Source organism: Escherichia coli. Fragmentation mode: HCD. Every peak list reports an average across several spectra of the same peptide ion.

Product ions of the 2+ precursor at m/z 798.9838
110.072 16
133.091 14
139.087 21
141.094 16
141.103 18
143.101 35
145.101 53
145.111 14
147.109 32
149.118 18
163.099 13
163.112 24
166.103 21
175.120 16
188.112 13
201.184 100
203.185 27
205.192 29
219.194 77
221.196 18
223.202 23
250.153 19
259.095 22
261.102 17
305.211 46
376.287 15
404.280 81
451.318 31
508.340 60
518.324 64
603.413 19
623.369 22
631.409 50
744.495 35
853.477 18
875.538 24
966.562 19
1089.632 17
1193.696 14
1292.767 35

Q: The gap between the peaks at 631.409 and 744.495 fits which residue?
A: A gap of 113.086 fits leucine or isoleucine (L/I), residue mass 113.084.

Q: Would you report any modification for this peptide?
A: Yes, an iTRAQ 8-plex tag on the N-terminus and an iTRAQ 8-plex tag on K9.

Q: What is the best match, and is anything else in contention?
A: [+304.2054]-VNILMVDGK[+304.2054] (almost certain, 99%)

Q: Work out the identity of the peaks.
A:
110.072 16 ?
133.091 14 ?
139.087 21 ?
141.094 16 ?
141.103 18 ?
143.101 35 ?
145.101 53 ?
145.111 14 ?
147.109 32 ?
149.118 18 ?
163.099 13 ?
163.112 24 ?
166.103 21 ?
175.120 16 ?
188.112 13 ?
201.184 100 ?
203.185 27 ?
205.192 29 ?
219.194 77 ?
221.196 18 ?
223.202 23 ?
250.153 19 ?
259.095 22 ?
261.102 17 ?
305.211 46 tag ion
376.287 15 a1+
404.280 81 b1+
451.318 31 y1+
508.340 60 y2+
518.324 64 b2+
603.413 19 a3+
623.369 22 y3+
631.409 50 b3+
744.495 35 b4+
853.477 18 y5+
875.538 24 b5+
966.562 19 y6+
1089.632 17 b7+
1193.696 14 y8+
1292.767 35 ?

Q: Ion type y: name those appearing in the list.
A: y1, y2, y3, y5, y6 and y8.